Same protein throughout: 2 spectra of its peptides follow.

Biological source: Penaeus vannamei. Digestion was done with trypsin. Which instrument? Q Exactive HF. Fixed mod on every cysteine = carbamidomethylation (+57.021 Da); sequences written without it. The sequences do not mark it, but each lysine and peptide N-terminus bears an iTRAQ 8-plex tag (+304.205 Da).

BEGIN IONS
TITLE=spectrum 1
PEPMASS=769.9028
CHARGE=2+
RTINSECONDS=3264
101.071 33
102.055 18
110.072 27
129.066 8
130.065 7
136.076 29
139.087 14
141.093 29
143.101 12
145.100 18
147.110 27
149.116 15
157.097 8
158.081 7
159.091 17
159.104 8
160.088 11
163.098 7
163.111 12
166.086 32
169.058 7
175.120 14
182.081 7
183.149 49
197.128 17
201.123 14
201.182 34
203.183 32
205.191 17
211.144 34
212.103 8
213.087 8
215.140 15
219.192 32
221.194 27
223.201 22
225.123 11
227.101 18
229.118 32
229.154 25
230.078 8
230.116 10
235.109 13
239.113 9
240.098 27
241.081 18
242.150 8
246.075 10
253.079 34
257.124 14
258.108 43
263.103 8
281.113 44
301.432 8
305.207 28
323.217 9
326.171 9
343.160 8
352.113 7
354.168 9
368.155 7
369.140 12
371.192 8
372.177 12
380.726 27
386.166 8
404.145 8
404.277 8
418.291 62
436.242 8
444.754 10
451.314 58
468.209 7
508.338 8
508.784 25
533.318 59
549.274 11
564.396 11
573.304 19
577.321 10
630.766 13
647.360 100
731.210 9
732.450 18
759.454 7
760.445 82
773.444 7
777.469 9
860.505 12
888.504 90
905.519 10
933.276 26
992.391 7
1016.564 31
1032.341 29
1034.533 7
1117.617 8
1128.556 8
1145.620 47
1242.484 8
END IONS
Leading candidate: LDNLQQEIDF (prob. 99%)
Fragment ions: 101.071: immonium Q; 102.055: immonium E; 166.086: y1; 263.103: y2-H2O; 281.113: y2; 343.160: int(DNL); 368.155: int(QQE-H2O); 371.192: int(QEI); 386.166: int(QQE); 418.291: b1; 533.318: b2; 647.360: b3; 732.450: a4; 760.445: b4; 860.505: a5; 888.504: b5; 1016.564: b6; 1128.556: b7-NH3; 1145.620: b7

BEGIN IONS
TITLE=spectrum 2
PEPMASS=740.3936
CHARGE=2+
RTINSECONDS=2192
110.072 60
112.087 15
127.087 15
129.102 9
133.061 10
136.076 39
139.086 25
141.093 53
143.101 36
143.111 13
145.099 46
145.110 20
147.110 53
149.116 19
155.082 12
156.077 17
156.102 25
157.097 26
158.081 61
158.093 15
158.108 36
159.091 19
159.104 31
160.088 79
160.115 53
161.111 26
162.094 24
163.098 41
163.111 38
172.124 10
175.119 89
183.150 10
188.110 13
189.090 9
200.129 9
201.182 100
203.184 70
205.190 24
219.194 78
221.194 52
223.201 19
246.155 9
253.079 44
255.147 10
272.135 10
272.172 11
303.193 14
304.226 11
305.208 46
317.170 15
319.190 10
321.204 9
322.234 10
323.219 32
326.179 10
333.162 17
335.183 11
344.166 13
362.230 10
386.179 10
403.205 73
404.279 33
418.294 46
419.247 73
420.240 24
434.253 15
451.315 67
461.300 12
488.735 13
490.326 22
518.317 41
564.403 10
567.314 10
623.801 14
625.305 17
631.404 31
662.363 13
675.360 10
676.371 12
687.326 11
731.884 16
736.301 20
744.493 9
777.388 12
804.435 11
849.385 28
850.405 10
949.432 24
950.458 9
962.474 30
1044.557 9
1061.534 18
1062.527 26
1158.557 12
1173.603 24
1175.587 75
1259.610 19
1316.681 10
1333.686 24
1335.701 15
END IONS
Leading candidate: NVILSMDNNR (prob. 99%)
Fragment ions: 112.087: immonium R-NH3; 158.093: y1-NH3; 175.119: y1; 272.135: y2-NH3; 386.179: y3-NH3; 403.205: y3; 490.326: a2; 518.317: b2; 631.404: b3; 731.884: parent-NH3++; 736.301: y6; 744.493: b4; 849.385: y7; 962.474: y8; 1061.534: y9; 1173.603: b8-H2O

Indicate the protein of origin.
Keratin, type II cytoskeletal 1 (KRT1, P04264, Homo sapiens).

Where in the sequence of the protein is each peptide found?
LDNLQQEIDF (305-314), NVILSMDNNR (334-343).

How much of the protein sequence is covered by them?
20 of 644 residues covered (3%).